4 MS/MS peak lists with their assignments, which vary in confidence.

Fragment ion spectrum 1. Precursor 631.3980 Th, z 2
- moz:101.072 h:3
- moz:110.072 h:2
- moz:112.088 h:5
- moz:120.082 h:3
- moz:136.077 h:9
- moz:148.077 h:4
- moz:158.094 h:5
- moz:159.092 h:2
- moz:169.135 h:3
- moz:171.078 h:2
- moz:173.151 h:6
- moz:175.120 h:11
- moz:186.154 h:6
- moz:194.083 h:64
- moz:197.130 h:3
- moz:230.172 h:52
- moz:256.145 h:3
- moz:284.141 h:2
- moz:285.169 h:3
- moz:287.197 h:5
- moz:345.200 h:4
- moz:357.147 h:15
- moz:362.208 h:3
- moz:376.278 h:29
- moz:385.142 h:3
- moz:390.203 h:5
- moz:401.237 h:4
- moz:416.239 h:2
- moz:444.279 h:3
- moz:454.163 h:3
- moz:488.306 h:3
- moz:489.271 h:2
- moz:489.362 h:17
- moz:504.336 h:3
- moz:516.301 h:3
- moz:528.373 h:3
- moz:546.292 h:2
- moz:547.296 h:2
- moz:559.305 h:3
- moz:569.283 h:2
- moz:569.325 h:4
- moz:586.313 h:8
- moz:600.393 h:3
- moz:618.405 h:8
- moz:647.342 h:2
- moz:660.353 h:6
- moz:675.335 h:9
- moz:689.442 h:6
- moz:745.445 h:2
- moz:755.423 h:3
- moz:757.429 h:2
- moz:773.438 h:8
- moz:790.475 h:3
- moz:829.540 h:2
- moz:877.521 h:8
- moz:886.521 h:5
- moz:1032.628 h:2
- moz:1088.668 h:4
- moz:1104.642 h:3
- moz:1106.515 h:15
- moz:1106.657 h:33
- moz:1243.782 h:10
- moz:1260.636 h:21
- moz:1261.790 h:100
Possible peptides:
  (tmt)-GNASTILK(tmt), 0.80
Peak assignments:
- moz:101.072 h:3 label:?
- moz:110.072 h:2 label:?
- moz:112.088 h:5 label:?
- moz:120.082 h:3 label:?
- moz:136.077 h:9 label:?
- moz:148.077 h:4 label:?
- moz:158.094 h:5 label:?
- moz:159.092 h:2 label:?
- moz:169.135 h:3 label:?
- moz:171.078 h:2 label:?
- moz:173.151 h:6 label:?
- moz:175.120 h:11 label:?
- moz:186.154 h:6 label:?
- moz:194.083 h:64 label:?
- moz:197.130 h:3 label:?
- moz:230.172 h:52 label:whole tag
- moz:256.145 h:3 label:?
- moz:284.141 h:2 label:?
- moz:285.169 h:3 label:?
- moz:287.197 h:5 label:?
- moz:345.200 h:4 label:?
- moz:357.147 h:15 label:?
- moz:362.208 h:3 label:?
- moz:376.278 h:29 label:y1
- moz:385.142 h:3 label:?
- moz:390.203 h:5 label:?
- moz:401.237 h:4 label:b2
- moz:416.239 h:2 label:?
- moz:444.279 h:3 label:a3
- moz:454.163 h:3 label:?
- moz:488.306 h:3 label:y7^2+
- moz:489.271 h:2 label:?
- moz:489.362 h:17 label:y2
- moz:504.336 h:3 label:?
- moz:516.301 h:3 label:?
- moz:528.373 h:3 label:?
- moz:546.292 h:2 label:?
- moz:547.296 h:2 label:?
- moz:559.305 h:3 label:b4
- moz:569.283 h:2 label:?
- moz:569.325 h:4 label:?
- moz:586.313 h:8 label:?
- moz:600.393 h:3 label:?
- moz:618.405 h:8 label:?
- moz:647.342 h:2 label:?
- moz:660.353 h:6 label:b5
- moz:675.335 h:9 label:?
- moz:689.442 h:6 label:?
- moz:745.445 h:2 label:a6
- moz:755.423 h:3 label:b6-H2O
- moz:757.429 h:2 label:?
- moz:773.438 h:8 label:b6
- moz:790.475 h:3 label:?
- moz:829.540 h:2 label:?
- moz:877.521 h:8 label:?
- moz:886.521 h:5 label:b7
- moz:1032.628 h:2 label:?
- moz:1088.668 h:4 label:?
- moz:1104.642 h:3 label:?
- moz:1106.515 h:15 label:?
- moz:1106.657 h:33 label:?
- moz:1243.782 h:10 label:?
- moz:1260.636 h:21 label:?
- moz:1261.790 h:100 label:precursor

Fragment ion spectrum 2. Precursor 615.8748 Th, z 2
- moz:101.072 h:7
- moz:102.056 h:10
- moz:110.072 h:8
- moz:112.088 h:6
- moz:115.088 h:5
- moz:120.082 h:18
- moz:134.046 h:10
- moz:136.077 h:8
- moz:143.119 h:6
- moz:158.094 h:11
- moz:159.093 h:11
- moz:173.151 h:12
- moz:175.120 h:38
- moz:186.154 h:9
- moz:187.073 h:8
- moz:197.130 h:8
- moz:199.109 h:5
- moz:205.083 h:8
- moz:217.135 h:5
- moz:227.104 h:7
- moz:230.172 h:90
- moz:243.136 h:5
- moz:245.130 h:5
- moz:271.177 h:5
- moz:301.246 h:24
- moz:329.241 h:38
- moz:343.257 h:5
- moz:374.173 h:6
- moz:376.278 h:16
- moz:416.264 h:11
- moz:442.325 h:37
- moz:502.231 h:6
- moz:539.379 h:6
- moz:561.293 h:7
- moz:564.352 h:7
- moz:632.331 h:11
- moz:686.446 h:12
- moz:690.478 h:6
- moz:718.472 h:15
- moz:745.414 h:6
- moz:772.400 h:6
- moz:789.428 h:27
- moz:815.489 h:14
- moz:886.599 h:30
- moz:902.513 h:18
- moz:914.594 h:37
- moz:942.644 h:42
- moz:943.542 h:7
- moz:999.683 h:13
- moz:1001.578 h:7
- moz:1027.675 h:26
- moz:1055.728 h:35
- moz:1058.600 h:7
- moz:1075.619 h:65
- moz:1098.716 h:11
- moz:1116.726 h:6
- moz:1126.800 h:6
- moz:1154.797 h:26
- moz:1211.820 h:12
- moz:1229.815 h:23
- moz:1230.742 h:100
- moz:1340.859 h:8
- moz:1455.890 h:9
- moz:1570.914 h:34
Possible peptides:
  (tmt)-VLPFEQLR, 0.99
Peak assignments:
- moz:101.072 h:7 label:imm Q
- moz:102.056 h:10 label:imm E
- moz:110.072 h:8 label:?
- moz:112.088 h:6 label:imm R-NH3
- moz:115.088 h:5 label:?
- moz:120.082 h:18 label:imm F
- moz:134.046 h:10 label:?
- moz:136.077 h:8 label:?
- moz:143.119 h:6 label:?
- moz:158.094 h:11 label:y1-NH3
- moz:159.093 h:11 label:?
- moz:173.151 h:12 label:?
- moz:175.120 h:38 label:y1
- moz:186.154 h:9 label:?
- moz:187.073 h:8 label:?
- moz:197.130 h:8 label:?
- moz:199.109 h:5 label:?
- moz:205.083 h:8 label:?
- moz:217.135 h:5 label:?
- moz:227.104 h:7 label:?
- moz:230.172 h:90 label:whole tag
- moz:243.136 h:5 label:?
- moz:245.130 h:5 label:?
- moz:271.177 h:5 label:y2-NH3
- moz:301.246 h:24 label:a1
- moz:329.241 h:38 label:b1
- moz:343.257 h:5 label:?
- moz:374.173 h:6 label:int PFE
- moz:376.278 h:16 label:?
- moz:416.264 h:11 label:y3
- moz:442.325 h:37 label:b2
- moz:502.231 h:6 label:int PFEQ
- moz:539.379 h:6 label:b3
- moz:561.293 h:7 label:?
- moz:564.352 h:7 label:?
- moz:632.331 h:11 label:?
- moz:686.446 h:12 label:b4
- moz:690.478 h:6 label:?
- moz:718.472 h:15 label:?
- moz:745.414 h:6 label:?
- moz:772.400 h:6 label:y6-NH3
- moz:789.428 h:27 label:y6
- moz:815.489 h:14 label:b5
- moz:886.599 h:30 label:?
- moz:902.513 h:18 label:y7
- moz:914.594 h:37 label:?
- moz:942.644 h:42 label:?
- moz:943.542 h:7 label:b6
- moz:999.683 h:13 label:?
- moz:1001.578 h:7 label:?
- moz:1027.675 h:26 label:?
- moz:1055.728 h:35 label:?
- moz:1058.600 h:7 label:?
- moz:1075.619 h:65 label:?
- moz:1098.716 h:11 label:?
- moz:1116.726 h:6 label:?
- moz:1126.800 h:6 label:?
- moz:1154.797 h:26 label:?
- moz:1211.820 h:12 label:?
- moz:1229.815 h:23 label:?
- moz:1230.742 h:100 label:precursor
- moz:1340.859 h:8 label:?
- moz:1455.890 h:9 label:?
- moz:1570.914 h:34 label:?

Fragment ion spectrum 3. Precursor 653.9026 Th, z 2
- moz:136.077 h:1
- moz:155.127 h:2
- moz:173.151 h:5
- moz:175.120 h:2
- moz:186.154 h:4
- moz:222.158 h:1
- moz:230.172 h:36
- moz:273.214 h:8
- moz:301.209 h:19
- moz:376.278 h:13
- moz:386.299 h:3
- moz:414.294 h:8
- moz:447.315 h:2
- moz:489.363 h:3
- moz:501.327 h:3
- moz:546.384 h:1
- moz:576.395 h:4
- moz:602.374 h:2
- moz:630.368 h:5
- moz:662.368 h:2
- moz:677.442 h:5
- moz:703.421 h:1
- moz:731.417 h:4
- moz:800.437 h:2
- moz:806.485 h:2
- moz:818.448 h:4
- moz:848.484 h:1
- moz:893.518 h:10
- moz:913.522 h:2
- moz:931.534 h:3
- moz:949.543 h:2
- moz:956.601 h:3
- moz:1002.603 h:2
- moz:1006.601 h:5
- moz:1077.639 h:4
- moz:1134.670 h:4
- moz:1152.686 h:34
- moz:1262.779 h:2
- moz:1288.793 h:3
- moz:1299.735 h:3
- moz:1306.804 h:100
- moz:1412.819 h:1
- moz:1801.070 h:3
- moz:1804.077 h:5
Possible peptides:
  (tmt)-AISETSLK(tmt), 0.99
Peak assignments:
- moz:136.077 h:1 label:?
- moz:155.127 h:2 label:?
- moz:173.151 h:5 label:?
- moz:175.120 h:2 label:?
- moz:186.154 h:4 label:?
- moz:222.158 h:1 label:?
- moz:230.172 h:36 label:whole tag
- moz:273.214 h:8 label:a1
- moz:301.209 h:19 label:b1
- moz:376.278 h:13 label:y1
- moz:386.299 h:3 label:a2
- moz:414.294 h:8 label:b2
- moz:447.315 h:2 label:?
- moz:489.363 h:3 label:y2
- moz:501.327 h:3 label:b3
- moz:546.384 h:1 label:?
- moz:576.395 h:4 label:y3
- moz:602.374 h:2 label:a4
- moz:630.368 h:5 label:b4
- moz:662.368 h:2 label:?
- moz:677.442 h:5 label:y4
- moz:703.421 h:1 label:a5
- moz:731.417 h:4 label:b5
- moz:800.437 h:2 label:b6-H2O
- moz:806.485 h:2 label:y5
- moz:818.448 h:4 label:b6
- moz:848.484 h:1 label:?
- moz:893.518 h:10 label:y6
- moz:913.522 h:2 label:b7-H2O
- moz:931.534 h:3 label:b7
- moz:949.543 h:2 label:?
- moz:956.601 h:3 label:?
- moz:1002.603 h:2 label:?
- moz:1006.601 h:5 label:y7
- moz:1077.639 h:4 label:?
- moz:1134.670 h:4 label:?
- moz:1152.686 h:34 label:?
- moz:1262.779 h:2 label:?
- moz:1288.793 h:3 label:?
- moz:1299.735 h:3 label:?
- moz:1306.804 h:100 label:precursor
- moz:1412.819 h:1 label:?
- moz:1801.070 h:3 label:?
- moz:1804.077 h:5 label:?

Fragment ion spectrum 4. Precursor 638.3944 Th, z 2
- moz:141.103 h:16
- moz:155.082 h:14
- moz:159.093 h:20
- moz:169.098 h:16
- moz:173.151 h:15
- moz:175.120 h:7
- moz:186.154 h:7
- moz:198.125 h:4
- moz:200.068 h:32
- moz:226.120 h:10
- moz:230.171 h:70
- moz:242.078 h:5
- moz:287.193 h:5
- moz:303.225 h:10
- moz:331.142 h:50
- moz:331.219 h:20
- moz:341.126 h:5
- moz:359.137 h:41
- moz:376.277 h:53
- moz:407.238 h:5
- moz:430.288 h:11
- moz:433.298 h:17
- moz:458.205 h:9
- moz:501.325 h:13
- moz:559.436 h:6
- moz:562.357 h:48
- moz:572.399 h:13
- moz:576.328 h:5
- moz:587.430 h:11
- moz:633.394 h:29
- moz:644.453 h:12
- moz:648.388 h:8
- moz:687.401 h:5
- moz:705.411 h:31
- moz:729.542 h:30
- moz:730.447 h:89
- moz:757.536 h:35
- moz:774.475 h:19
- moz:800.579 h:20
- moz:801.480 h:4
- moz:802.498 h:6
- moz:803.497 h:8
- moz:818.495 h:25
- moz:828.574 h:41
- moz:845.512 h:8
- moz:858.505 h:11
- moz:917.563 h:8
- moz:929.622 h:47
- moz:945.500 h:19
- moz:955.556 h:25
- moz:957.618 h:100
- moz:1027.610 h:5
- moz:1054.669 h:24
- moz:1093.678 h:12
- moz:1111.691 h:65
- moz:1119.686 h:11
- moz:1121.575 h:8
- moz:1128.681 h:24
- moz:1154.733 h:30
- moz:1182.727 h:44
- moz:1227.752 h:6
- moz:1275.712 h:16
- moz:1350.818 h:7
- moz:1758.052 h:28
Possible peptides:
  (tmt)-TVAPMLGK(tmt) with an M+1 precursor, 0.50
Peak assignments:
- moz:141.103 h:16 label:?
- moz:155.082 h:14 label:?
- moz:159.093 h:20 label:?
- moz:169.098 h:16 label:?
- moz:173.151 h:15 label:?
- moz:175.120 h:7 label:?
- moz:186.154 h:7 label:?
- moz:198.125 h:4 label:?
- moz:200.068 h:32 label:?
- moz:226.120 h:10 label:?
- moz:230.171 h:70 label:whole tag
- moz:242.078 h:5 label:?
- moz:287.193 h:5 label:?
- moz:303.225 h:10 label:a1
- moz:331.142 h:50 label:?
- moz:331.219 h:20 label:b1
- moz:341.126 h:5 label:?
- moz:359.137 h:41 label:?
- moz:376.277 h:53 label:y1
- moz:407.238 h:5 label:?
- moz:430.288 h:11 label:b2
- moz:433.298 h:17 label:y2
- moz:458.205 h:9 label:?
- moz:501.325 h:13 label:b3
- moz:559.436 h:6 label:?
- moz:562.357 h:48 label:?
- moz:572.399 h:13 label:?
- moz:576.328 h:5 label:?
- moz:587.430 h:11 label:?
- moz:633.394 h:29 label:?
- moz:644.453 h:12 label:?
- moz:648.388 h:8 label:?
- moz:687.401 h:5 label:?
- moz:705.411 h:31 label:?
- moz:729.542 h:30 label:?
- moz:730.447 h:89 label:?
- moz:757.536 h:35 label:?
- moz:774.475 h:19 label:y5
- moz:800.579 h:20 label:?
- moz:801.480 h:4 label:?
- moz:802.498 h:6 label:?
- moz:803.497 h:8 label:?
- moz:818.495 h:25 label:?
- moz:828.574 h:41 label:?
- moz:845.512 h:8 label:y6
- moz:858.505 h:11 label:?
- moz:917.563 h:8 label:?
- moz:929.622 h:47 label:?
- moz:945.500 h:19 label:?
- moz:955.556 h:25 label:?
- moz:957.618 h:100 label:?
- moz:1027.610 h:5 label:?
- moz:1054.669 h:24 label:?
- moz:1093.678 h:12 label:?
- moz:1111.691 h:65 label:?
- moz:1119.686 h:11 label:?
- moz:1121.575 h:8 label:?
- moz:1128.681 h:24 label:?
- moz:1154.733 h:30 label:?
- moz:1182.727 h:44 label:?
- moz:1227.752 h:6 label:?
- moz:1275.712 h:16 label:?
- moz:1350.818 h:7 label:?
- moz:1758.052 h:28 label:?

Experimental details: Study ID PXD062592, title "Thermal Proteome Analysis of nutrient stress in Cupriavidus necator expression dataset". Organism(s): Cupriavidus necator H16. enzyme=trypsin. Note that the instrument was Q Exactive. Charge deconvolution was applied to those fragments whose charge was readable.